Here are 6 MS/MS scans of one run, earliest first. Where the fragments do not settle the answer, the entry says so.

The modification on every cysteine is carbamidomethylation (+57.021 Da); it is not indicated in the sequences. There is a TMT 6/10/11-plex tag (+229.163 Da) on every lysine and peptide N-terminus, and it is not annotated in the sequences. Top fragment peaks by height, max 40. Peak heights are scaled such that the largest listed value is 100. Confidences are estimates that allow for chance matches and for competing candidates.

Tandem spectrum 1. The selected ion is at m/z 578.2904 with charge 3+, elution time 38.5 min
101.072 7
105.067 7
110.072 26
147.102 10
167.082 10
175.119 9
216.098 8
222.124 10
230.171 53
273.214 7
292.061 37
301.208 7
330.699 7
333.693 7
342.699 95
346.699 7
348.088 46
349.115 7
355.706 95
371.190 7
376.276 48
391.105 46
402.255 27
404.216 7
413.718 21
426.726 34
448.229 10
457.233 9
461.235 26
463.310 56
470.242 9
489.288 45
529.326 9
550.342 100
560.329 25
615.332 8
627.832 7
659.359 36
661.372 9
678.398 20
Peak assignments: 376.276 y1, 463.310 y2, 550.342 y3, 678.398 y4, 301.208 b1, 402.255 b2, 489.288 b3, 661.372 y4-17, 330.699 y4-18^2, 659.359 b5-98, 273.214 a1, 101.072 Q immonium, 230.171 whole tag
Top candidate: ATSTS[+79.9663]PNSQSSK - 80%; ATST[+79.9663]SPNSQSSK - 15%
The site of the modification is ambiguous.

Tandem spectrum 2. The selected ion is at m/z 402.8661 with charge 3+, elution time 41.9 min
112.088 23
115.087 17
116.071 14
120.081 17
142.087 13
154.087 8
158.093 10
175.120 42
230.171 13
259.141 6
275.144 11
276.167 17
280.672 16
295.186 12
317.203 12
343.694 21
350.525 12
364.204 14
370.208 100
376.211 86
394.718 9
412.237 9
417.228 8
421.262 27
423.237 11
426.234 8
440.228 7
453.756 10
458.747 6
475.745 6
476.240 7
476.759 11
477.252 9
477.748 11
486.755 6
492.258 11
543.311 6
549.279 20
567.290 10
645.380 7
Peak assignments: 175.120 y1, 276.167 y2, 423.237 y3, 317.203 b1, 280.672 b3^2, 158.093 y1-17, 259.141 y2-17, 492.258 y4-98, 549.279 y5-98, 275.144 y5-98^2, 543.311 b3-17, 343.694 b5-98^2, 417.228 b6-98^2, 370.208 prec-98^3, 112.088 R-17 immonium, 120.081 F immonium, 230.171 whole tag
Top candidate: SSRGS[+79.9663]FTR - 95%

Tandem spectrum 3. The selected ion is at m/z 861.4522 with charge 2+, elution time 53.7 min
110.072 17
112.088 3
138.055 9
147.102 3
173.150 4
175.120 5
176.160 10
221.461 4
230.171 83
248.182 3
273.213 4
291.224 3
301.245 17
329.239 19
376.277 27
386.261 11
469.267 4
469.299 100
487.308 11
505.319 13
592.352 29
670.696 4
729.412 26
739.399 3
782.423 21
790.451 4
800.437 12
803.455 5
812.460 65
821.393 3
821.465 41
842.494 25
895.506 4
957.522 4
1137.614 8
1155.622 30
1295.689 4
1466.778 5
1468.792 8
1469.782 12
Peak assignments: 376.277 y1, 505.319 y2, 592.352 y3, 729.412 y4, 842.494 y5, 957.522 y6, 1155.622 y8, 329.239 b1, 386.261 b2, 487.308 y2-18, 1137.614 y8-18, 1295.689 y10-98, 469.299 b3-98, 782.423 b6-98, 895.506 b7-98, 301.245 a1, 812.460 prec-98^2, 110.072 H immonium, 230.171 whole tag
Top candidate: VGT[+79.9663]PTDIHSEK - 99%

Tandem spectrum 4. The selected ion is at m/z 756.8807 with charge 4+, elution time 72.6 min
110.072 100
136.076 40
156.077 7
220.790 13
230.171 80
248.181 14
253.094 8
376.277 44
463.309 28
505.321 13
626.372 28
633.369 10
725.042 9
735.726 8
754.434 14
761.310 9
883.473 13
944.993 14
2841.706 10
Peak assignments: 376.277 y1, 463.309 y2, 626.372 y3, 754.434 y4, 883.473 y5, 633.369 b8^2, 253.094 DH internal, 110.072 H immonium, 136.076 Y immonium, 230.171 whole tag
Top candidate: FKQTTGSGSS[+79.9663]QELDHEQYSK - 40%; FKQTTGSGS[+79.9663]SQELDHEQYSK - 35%; FKQTTGS[+79.9663]GSSQELDHEQYSK - 5%
The site of the modification is ambiguous.

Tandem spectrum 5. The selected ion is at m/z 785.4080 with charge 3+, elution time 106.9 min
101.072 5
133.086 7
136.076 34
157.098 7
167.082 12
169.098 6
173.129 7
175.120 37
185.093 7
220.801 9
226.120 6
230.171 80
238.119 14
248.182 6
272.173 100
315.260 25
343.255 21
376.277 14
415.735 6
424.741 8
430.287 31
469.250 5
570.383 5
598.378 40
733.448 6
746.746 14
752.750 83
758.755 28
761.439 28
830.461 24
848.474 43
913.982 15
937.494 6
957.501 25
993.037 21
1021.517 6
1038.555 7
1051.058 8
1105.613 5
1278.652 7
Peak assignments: 175.120 y1, 272.173 y2, 343.255 b1, 430.287 b2, 598.378 b4, 761.439 b5, 848.474 b6, 1105.613 b9, 469.250 y4-98, 937.494 y9-98, 1038.555 y10-98, 913.982 y18-98^2, 957.501 y19-98^2, 830.461 b6-18, 993.037 b18-98^2, 315.260 a1, 570.383 a4, 733.448 a5, 752.750 prec-98^3, 157.098 SP-28 internal, 167.082 SP-18 internal, 169.098 PA internal, 185.093 SP internal, 101.072 Q immonium, 136.076 Y immonium, 230.171 whole tag
Top candidate: LSPAYSLGSLTGASPRQS[+79.9663]PR - 85%; LSPAYSLGSLTGAS[+79.9663]PRQSPR - 15%
The site of the modification is ambiguous.

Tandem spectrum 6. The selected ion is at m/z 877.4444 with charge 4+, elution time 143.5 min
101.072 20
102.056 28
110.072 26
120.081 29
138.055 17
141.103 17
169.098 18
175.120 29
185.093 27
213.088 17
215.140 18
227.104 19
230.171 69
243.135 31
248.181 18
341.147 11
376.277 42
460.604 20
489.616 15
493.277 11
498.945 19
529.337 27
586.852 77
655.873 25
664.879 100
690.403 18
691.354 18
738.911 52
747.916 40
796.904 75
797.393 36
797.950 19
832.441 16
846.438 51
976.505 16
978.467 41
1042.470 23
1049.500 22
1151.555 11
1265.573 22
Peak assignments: 175.120 y1, 1042.470 y9, 529.337 b5^2, 586.852 b6^2, 976.505 b13^2, 691.354 y6-64, 978.467 y9-64, 1049.500 y10-64, 1265.573 y12-64, 664.879 b8-98^2, 796.904 b10-18^2, 797.393 b10-17^2, 846.438 b11-18^2, 101.072 Q immonium, 102.056 E immonium, 120.081 F immonium, 230.171 whole tag
Top candidate: KEIEVDSS[+79.9663]PSVLEILDTAGTEQFASM[+15.9949]R - 45%; KEIEVDS[+79.9663]SPSVLEILDTAGTEQFASM[+15.9949]R - 10%
The site of the modification is ambiguous.

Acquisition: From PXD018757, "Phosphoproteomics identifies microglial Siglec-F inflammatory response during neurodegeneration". The sample comes from Mus musculus. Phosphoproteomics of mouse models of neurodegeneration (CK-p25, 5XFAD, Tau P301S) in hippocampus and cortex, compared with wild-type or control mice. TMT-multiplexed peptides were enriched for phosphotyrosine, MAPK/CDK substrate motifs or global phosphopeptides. Sample details: method: TMT labelled, phosphopeptide enrichment, LC-MS/MS. Peptides were produced with trypsin as the protease. The fragments were produced by HCD.